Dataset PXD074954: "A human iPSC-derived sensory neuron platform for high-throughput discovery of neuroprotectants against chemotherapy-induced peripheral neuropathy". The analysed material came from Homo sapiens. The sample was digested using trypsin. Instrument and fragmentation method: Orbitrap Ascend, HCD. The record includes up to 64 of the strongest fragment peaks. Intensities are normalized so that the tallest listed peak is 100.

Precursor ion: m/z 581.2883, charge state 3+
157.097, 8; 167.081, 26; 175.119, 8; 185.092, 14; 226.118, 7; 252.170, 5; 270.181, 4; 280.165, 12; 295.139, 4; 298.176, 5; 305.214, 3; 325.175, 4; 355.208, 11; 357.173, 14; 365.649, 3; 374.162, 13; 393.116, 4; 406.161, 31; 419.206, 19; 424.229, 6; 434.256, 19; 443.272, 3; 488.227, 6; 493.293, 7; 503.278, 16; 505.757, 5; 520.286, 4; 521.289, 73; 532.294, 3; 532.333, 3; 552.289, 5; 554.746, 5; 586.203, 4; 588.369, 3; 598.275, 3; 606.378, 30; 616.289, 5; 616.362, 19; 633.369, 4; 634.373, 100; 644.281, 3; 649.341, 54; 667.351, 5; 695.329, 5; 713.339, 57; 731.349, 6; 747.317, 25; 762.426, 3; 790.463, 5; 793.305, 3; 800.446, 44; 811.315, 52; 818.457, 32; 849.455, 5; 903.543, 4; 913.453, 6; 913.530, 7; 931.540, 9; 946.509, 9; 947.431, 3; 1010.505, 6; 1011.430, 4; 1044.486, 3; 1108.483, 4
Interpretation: (tmtpro)-ESIPSLPQS(ph)PM(ox)R
Estimated confidence: 99%
Other possibilities: none in contention
Modifications: a TMTpro tag on the N-terminus, phosphorylation on S9 and oxidation on M11; Theoretical neutral mass: 1740.8442 Da; Intensity explained: 83%; Cleavages seen: 9 of 11; Source protein: Histone-lysine N-methyltransferase 2C (KMT2C, Q8NEZ4)
Marked peaks:
157.097, 8 [internal PS-CO]; 167.081, 26 [internal PS-H2O]; 175.119, 8 [y1]; 185.092, 14 [internal PS]; 226.118, 7 [internal PQ]; 252.170, 5 [unassigned]; 270.181, 4 [unassigned]; 280.165, 12 [internal SIP-H2O]; 295.139, 4 [unassigned]; 298.176, 5 [internal SIP]; 305.214, 3 [tag ion]; 325.175, 4 [unassigned]; 355.208, 11 [y3-CH4SO]; 357.173, 14 [y6-H3PO4²⁺]; 365.649, 3 [unassigned]; 374.162, 13 [y6-CH4SO²⁺]; 393.116, 4 [internal PQS(ph)]; 406.161, 31 [y6²⁺]; 419.206, 19 [y3]; 424.229, 6 [unassigned]; 434.256, 19 [b1]; 443.272, 3 [unassigned]; 488.227, 6 [y4-H3PO4]; 493.293, 7 [a2]; 503.278, 16 [b2-H2O]; 505.757, 5 [y9-H3PO4²⁺]; 520.286, 4 [unassigned]; 521.289, 73 [b2]; 532.294, 3 [unassigned]; 532.333, 3 [unassigned]; 552.289, 5 [unassigned]; 554.746, 5 [y9²⁺]; 586.203, 4 [y4]; 588.369, 3 [unassigned]; 598.275, 3 [unassigned]; 606.378, 30 [a3]; 616.289, 5 [y5-H3PO4]; 616.362, 19 [b3-H2O]; 633.369, 4 [unassigned]; 634.373, 100 [b3]; 644.281, 3 [unassigned]; 649.341, 54 [unassigned]; 667.351, 5 [unassigned]; 695.329, 5 [unassigned]; 713.339, 57 [y6-H3PO4]; 731.349, 6 [unassigned]; 747.317, 25 [y6-CH4SO]; 762.426, 3 [unassigned]; 790.463, 5 [a5]; 793.305, 3 [y6-H2O]; 800.446, 44 [b5-H2O]; 811.315, 52 [y6]; 818.457, 32 [b5]; 849.455, 5 [unassigned]; 903.543, 4 [a6]; 913.453, 6 [y8-H3PO4]; 913.530, 7 [b6-H2O]; 931.540, 9 [b6]; 946.509, 9 [unassigned]; 947.431, 3 [y8-CH4SO]; 1010.505, 6 [y9-H3PO4]; 1011.430, 4 [y8]; 1044.486, 3 [y9-CH4SO]; 1108.483, 4 [y9]